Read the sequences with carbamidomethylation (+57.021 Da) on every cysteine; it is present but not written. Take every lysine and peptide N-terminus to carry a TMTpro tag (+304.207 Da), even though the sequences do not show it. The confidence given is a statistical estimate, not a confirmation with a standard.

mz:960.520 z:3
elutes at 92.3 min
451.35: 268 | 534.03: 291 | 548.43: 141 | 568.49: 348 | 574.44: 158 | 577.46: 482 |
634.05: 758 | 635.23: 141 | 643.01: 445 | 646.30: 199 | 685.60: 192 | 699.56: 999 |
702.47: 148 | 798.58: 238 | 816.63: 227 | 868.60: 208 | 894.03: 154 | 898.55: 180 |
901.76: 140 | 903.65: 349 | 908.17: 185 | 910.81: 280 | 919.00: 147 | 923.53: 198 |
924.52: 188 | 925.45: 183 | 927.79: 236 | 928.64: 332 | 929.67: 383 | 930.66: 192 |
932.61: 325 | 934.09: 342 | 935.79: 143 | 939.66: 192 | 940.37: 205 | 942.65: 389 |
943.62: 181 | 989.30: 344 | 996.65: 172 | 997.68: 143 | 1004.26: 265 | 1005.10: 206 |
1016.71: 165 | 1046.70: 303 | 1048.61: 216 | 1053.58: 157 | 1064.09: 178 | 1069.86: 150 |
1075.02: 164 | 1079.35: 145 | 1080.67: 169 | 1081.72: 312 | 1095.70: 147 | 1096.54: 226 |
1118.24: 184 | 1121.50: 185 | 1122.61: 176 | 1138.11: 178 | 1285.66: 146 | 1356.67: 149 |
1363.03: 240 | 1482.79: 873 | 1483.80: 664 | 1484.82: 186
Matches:
- GIVQNLHSMLPIQQLQEWGVER, 99%
Modifications: only the fixed ones
Elemental formula: C122[13C]7H208N34[15N]2O36S
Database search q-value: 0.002
Explained peaks:
534.03  b7++
574.44  b3
577.46  b8++
643.01  b9++
646.30  y5
685.60  b4-NH3
699.56  b10++
702.47  b4
798.58  y13++ or b5-H2O
816.63  b5
868.60  b13++
903.65  y7
929.67  b6
930.66  b6 M+1
932.61  b14++
989.30  b15++
1016.71  y8
1053.58  b16++
1482.79  y12
1483.80  y12 M+1

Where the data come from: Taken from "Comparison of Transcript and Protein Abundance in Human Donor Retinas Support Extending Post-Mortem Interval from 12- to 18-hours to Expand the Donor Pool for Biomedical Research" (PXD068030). Sample origin: Homo sapiens. The sample: material: retina (macular punch inferior to fovea); mixed in multiplex: post-mortem interval 12 h and 18 h, 7 donors; fraction: high pH fraction 33% acetonitrile. Enzymatic digestion was performed using trypsin. Instrument used: Orbitrap Eclipse. Fragmentation used: CID. MS2 resolution: low (0.5 m/z tolerance).